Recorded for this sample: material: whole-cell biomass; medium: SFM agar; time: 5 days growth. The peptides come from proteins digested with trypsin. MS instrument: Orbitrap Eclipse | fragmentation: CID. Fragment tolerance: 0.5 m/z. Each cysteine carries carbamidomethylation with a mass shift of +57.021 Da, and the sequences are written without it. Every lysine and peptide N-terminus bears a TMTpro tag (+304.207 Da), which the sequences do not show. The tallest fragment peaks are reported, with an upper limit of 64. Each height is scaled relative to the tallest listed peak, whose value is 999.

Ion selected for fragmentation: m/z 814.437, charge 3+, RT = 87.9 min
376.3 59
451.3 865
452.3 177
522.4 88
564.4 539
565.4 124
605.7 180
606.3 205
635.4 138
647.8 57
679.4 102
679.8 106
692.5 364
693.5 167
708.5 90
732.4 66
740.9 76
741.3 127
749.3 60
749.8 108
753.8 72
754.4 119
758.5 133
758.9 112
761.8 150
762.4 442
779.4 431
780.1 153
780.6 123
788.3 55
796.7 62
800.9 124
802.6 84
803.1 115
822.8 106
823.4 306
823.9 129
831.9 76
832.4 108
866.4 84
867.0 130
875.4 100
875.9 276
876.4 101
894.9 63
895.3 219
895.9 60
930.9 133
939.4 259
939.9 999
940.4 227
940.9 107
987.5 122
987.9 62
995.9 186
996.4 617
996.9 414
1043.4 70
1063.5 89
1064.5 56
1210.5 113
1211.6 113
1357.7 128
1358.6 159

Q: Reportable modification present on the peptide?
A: No reportable modification.

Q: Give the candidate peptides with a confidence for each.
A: ATGGQTDQFFGTFSGALK, probability 99%

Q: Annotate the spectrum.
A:
376.3 b(1)
451.3 y(1)
452.3 y(1) isotope
564.4 y(2)
565.4 y(2) isotope
605.7 b(9)^2
635.4 y(3)
679.8 b(10)^2
692.5 y(4)
693.5 y(4) isotope
749.3 b(12)-H2O^2
754.4 y(11)^2
758.5 b(12)^2
762.4 y(5)-NH3
779.4 y(5)
832.4 b(13)^2
866.4 b(14)-H2O^2
875.9 b(14)^2
894.9 b(15)-H2O^2
939.9 b(16)^2
996.4 b(17)^2
1063.5 b(8)
1064.5 b(8) isotope
1210.5 b(9)
1357.7 b(10)

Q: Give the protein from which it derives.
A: Putative integral membrane protein (KY5_3838, A0A291QBH4), residues 189 to 206.

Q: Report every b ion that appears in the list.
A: b1, b8, b9, b10, b12, b13, b14, b16 and b17.

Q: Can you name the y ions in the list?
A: y1, y2, y3, y4, y5 and y11.

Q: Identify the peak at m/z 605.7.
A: The ion b(9)^2 accounts for m/z 605.7: the first 9 residues (ATGGQTDQF), charge 2+.